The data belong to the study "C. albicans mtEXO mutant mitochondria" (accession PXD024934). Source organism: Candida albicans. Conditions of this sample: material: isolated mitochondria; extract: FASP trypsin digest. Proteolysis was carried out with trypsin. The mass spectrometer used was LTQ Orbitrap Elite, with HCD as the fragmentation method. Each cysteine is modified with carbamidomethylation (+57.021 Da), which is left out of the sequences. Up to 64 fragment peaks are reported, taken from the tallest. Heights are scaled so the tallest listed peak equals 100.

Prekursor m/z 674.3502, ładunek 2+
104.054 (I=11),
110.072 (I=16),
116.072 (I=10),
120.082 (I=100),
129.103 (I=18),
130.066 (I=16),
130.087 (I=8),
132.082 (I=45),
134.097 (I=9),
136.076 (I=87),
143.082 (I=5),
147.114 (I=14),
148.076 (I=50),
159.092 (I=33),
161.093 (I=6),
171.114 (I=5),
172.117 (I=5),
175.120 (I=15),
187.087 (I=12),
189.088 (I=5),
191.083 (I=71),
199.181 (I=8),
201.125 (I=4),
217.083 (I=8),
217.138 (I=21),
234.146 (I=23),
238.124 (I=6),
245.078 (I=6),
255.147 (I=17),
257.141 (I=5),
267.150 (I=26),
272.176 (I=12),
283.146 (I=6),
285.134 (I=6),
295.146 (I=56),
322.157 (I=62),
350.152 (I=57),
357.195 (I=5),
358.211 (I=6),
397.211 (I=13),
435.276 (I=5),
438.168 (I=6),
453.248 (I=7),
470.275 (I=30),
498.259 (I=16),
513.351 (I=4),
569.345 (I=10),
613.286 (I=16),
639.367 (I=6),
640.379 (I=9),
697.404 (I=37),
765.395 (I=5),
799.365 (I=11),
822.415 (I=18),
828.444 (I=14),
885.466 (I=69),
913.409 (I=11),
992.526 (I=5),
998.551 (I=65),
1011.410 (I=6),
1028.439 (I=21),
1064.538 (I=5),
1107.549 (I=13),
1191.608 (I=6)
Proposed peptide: YWLGMGAVPTPR
Estimated confidence: near certain, 99%
Other contenders: nothing close
Calculated mass: 1346.6805 Da; Matched intensity: 42%; Backbone bonds with an ion: 9 of 11; Neutral mass: 1346.686 Da; Order not fixed by the main ion series: Y1-W2, P9-T10
Peak identities:
104.05  imm M
136.08  imm Y
159.09  imm W
171.11  internal-LG
175.12  y1
255.15  y2-NH3
272.18  y2
322.16  a2
350.15  b2
357.20  internal-WLG
453.25  y4-NH3
470.28  y4
569.35  y5
640.38  y6
697.40  y7
828.44  y8
885.47  y9
998.55  y10